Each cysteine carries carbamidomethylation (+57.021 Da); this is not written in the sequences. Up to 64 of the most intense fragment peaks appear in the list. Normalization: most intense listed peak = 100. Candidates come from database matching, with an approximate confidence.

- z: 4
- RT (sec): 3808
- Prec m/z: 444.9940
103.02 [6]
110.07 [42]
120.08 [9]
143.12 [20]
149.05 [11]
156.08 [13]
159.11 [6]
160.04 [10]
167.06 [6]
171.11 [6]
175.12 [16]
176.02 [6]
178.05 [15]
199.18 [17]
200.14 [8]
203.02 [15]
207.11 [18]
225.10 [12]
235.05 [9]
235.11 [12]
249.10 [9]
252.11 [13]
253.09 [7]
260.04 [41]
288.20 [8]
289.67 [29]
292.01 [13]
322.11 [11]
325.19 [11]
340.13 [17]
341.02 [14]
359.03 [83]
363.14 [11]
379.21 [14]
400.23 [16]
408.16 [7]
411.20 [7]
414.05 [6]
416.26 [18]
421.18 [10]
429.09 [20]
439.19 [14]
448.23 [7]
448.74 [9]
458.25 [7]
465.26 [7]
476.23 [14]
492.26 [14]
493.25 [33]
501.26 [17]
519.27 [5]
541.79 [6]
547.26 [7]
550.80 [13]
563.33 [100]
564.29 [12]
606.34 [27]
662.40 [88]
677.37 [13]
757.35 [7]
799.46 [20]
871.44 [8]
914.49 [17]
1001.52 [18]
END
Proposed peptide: LQHNLAVSN(deam)HVFQLR
Match confidence: 99%
Chemical formula: C79H125N25O22
Calculated monoisotopic mass: 1775.9431 Da
Share of listed intensity explained: 56%
Cleavages seen: 12 of 14
Neutral mass: 1775.947 Da
Residues the ladder does not order: L1-H3
Assignments: immonium H = 110.07 | immonium F = 120.08 | int(AV-CO) = 143.12 | int(AV) = 171.11 | y1 = 175.12 | int(N(deam)H-CO) = 225.10 | int(HN) = 252.11 | int(N(deam)H) = 253.09 | y2 = 288.20 | int(SN(deam)H-H2O) = 322.11 | int(SN(deam)H) = 340.13 | b3 = 379.21 | y6^2 = 400.23 | y3 = 416.26 | int(VSN(deam)H) = 439.19 | a4 = 465.26 | b4-NH3 = 476.23 | y8-H2O^2 = 492.26 | b4 = 493.25 | y8^2 = 501.26 | y9-H2O^2 = 541.79 | y9^2 = 550.80 | y4 = 563.33 | b5 = 606.34 | y5 = 662.40 | b6 = 677.37 | y6 = 799.46 | y7 = 914.49 | y8 = 1001.52

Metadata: Organism of origin: Homo sapiens. Experimental condition: strain: U2OS; material: cells; method: Q Exactive HF. Digestion: trypsin. The technique used to fragment the peptides was HCD.